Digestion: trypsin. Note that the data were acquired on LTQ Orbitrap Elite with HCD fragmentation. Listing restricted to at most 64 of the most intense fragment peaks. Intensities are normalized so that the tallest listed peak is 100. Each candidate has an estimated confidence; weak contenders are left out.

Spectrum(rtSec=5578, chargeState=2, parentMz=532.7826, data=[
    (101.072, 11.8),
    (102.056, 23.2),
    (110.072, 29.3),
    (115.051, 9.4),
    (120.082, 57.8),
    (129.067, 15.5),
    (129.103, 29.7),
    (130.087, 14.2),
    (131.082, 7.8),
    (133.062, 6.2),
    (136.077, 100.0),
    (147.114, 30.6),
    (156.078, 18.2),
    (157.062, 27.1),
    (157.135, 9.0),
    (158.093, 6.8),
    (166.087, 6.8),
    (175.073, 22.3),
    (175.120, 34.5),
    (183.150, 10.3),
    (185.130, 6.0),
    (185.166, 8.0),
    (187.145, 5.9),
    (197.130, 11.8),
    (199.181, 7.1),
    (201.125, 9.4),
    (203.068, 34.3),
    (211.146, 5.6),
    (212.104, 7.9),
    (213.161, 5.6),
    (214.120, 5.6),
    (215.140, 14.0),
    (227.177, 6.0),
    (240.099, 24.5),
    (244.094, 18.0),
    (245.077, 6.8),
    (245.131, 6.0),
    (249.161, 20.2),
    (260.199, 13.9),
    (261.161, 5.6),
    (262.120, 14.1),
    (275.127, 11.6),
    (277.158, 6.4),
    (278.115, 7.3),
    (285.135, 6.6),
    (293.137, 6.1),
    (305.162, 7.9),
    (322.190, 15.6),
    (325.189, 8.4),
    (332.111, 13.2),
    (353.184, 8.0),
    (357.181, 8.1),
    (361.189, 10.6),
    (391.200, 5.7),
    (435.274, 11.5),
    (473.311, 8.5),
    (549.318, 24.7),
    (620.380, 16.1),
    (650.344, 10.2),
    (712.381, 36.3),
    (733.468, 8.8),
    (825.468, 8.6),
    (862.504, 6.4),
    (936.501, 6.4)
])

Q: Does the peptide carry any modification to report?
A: Negative.

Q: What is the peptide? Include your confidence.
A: {"SDELFNVIK": "90%"}

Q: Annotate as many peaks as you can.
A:
102.056	Imm-E
120.082	Imm-F
129.103	y1-H2O
130.087	y1-NH3
147.114	y1
175.073	a2
203.068	b2
260.199	y2
332.111	b3
361.189	FNV internal
473.311	y4
620.380	y5
733.468	y6
862.504	y7